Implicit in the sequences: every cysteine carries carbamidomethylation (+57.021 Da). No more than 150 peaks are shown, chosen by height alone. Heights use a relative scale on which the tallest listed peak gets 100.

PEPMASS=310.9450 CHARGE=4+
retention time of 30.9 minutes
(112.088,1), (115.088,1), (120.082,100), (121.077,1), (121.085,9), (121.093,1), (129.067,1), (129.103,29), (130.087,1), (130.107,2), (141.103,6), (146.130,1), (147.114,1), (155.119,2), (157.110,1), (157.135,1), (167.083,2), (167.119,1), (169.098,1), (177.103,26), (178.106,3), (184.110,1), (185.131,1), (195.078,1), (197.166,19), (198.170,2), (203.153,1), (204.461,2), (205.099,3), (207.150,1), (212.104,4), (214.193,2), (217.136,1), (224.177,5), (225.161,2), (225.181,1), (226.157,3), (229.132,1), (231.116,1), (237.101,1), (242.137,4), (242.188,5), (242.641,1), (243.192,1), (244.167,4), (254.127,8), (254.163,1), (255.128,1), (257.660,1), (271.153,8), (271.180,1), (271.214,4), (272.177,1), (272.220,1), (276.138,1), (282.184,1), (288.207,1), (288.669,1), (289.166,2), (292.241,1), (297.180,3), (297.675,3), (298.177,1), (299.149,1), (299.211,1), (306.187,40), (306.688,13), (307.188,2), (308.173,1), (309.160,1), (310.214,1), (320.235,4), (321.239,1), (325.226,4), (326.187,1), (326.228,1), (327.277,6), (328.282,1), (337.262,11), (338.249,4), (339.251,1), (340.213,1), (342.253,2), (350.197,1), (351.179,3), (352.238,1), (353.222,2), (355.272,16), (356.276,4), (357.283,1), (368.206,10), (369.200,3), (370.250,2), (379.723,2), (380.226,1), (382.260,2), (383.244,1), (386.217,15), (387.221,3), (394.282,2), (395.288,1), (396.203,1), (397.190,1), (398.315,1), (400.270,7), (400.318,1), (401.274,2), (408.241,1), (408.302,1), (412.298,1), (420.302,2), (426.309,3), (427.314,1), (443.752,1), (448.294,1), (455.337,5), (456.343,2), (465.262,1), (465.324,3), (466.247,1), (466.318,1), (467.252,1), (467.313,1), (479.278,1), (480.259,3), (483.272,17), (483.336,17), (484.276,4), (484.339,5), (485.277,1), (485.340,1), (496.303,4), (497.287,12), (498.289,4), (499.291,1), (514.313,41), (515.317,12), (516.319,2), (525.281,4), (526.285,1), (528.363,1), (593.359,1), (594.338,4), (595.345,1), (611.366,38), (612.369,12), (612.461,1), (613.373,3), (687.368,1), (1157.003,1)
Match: KILAGFPNRPK
Conf.: 99%
Other possibilities: -
Molecular formula: C58H97N17O13 | Monoisotopic mass: 1239.7452 Da | Explained intensity: 77% | Bond coverage: 9 of 10 | Protein's organism: Homo sapiens | Measured neutral mass: 1239.751 Da
Peak identities: 112.09 is immonium R-17, 120.08 is immonium F, 121.09 is immonium F isotope, 129.07 is internal-AG, 129.10 is y1-18, 130.09 is y1-17, 130.11 is y1-18 isotope, 147.11 is y1, 157.14 is internal-LA-28, 177.10 is internal-GF-28, 178.11 is internal-GF-28 isotope, 184.11 is internal-PN-28, 185.13 is internal-LA, 204.46 is y5^3+, 205.10 is internal-GF, 212.10 is internal-PN, 214.19 is a2, 224.18 is b2-18, 225.16 is b2-17, 225.18 is b2-18 isotope, 226.16 is y2-18, 242.19 is b2, 243.19 is b2 isotope, 244.17 is y2, 254.16 is internal-RP, 257.66 is y4^2+, 271.15 is internal-NR, 276.14 is internal-AGF, 297.68 is y5-17^2+, 298.18 is y5-17^2+ isotope, 306.19 is y5^2+, 306.69 is y5^2+ isotope, 307.19 is y5^2+ 2nd isotope, 327.28 is a3, 328.28 is a3 isotope, 337.26 is b3-18, 338.25 is b3-17, 339.25 is b3-17 isotope, 355.27 is b3, 356.28 is b3 isotope, 357.28 is b3 2nd isotope, 368.21 is internal-PNR, 379.72 is y6^2+, 380.23 is y6^2+ isotope, 382.26 is y3-18, 383.24 is y3-17, 398.32 is a4, 400.27 is y3, 401.27 is y3 isotope, 408.30 is b4-18, 426.31 is b4, 427.31 is b4 isotope, 443.75 is y8^2+, 455.34 is a5, 456.34 is a5 isotope, 465.26 is internal-PNRP, 465.32 is b5-18, 483.34 is b5, 484.34 is b5 isotope, 485.34 is b5 2nd isotope, 496.30 is y4-18, 497.29 is y4-17, 498.29 is y4-17 isotope, 499.29 is y4-17 2nd isotope, 514.31 is y4, 515.32 is y4 isotope, 516.32 is y4 2nd isotope, 594.34 is y5-17, 595.35 is y5-17 isotope, 611.37 is y5, 612.37 is y5 isotope, 613.37 is y5 2nd isotope

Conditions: Material from Homo sapiens was analysed. Digestion protease: trypsin. Fragmentation was done with HCD.